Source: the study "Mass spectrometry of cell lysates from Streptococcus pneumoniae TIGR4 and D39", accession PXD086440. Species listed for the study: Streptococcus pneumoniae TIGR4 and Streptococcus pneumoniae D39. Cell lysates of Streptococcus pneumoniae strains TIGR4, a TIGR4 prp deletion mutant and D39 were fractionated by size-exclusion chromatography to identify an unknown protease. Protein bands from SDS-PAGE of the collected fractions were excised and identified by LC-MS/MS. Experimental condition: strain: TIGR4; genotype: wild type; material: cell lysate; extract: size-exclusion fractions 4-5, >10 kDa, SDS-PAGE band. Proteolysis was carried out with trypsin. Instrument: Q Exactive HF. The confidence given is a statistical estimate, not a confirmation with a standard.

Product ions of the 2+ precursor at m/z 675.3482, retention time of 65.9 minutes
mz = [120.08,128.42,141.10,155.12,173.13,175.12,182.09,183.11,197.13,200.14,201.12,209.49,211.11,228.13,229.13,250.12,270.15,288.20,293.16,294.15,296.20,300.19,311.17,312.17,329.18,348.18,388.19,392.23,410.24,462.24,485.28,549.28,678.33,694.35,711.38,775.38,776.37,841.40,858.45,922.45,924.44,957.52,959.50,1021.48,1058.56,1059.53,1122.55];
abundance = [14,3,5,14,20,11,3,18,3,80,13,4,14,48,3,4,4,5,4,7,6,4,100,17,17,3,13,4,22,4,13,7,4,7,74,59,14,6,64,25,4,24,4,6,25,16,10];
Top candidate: NLTVFPENM[Oxidation]IR
How sure: 99%
Modified residues: oxidation on M9 | Chemical formula: C59H96N16O18S | Theoretical neutral mass: 1348.6809 Da | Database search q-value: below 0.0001 | Protein match: Adenylosuccinate lyase (purB, A0A0H2ZQC4) | Position in protein: 333-343 | Organism: Streptococcus pneumoniae | Measured neutral mass: 1348.682 Da | Order taken from the database: N1-L2, N8-M9
Assigned peaks:
y1	175.12
y2	288.20
y4	549.28
y5	678.33
y6	775.38
y6^2	388.19
y7	922.45
y9	1122.55
b2	228.13
b3	329.18
y4-64	485.28
y6-64	711.38
y7-64	858.45
y9-64	1058.56
b2-17	211.11
b3-18	311.17
b4-18	410.24
a2	200.14
internal TV-28	173.13
internal TV-18	183.11
internal TV	201.12
imm F	120.08